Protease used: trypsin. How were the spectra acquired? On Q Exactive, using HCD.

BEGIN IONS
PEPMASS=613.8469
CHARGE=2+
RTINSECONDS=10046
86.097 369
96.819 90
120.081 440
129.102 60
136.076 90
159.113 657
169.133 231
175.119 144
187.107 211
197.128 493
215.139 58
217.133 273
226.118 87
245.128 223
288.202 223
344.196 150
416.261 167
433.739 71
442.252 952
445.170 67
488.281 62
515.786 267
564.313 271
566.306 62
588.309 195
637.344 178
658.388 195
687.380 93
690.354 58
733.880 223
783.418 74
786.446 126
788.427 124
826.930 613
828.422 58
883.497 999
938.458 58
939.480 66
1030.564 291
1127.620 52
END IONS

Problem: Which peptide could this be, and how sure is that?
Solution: VPFPQGLAELR (prob. 0.99)

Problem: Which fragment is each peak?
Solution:
y8	883.497
y8^2	442.252
b2	197.128
immonium F	120.081
immonium L/I	86.097
y9	1030.564
int PF-CO	217.133
y10^2	564.313
y9^2	515.786
a2	169.133
y2	288.202
int PF	245.128
y6	658.388
b3	344.196
y1	175.119
y7	786.446
int PQ	226.118
y8-NH3^2	433.739
y4	488.281
y10	1127.620

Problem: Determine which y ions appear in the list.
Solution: y1, y2, y4, y6, y7, y8, y9 and y10.

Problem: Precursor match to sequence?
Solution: By calculation the m/z is 613.8482, which means an error of -2.2 ppm.

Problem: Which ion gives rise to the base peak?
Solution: The peak at m/z 883.497 comes from y8, that is, the last 8 residues (PQGLAELR), charge 1+.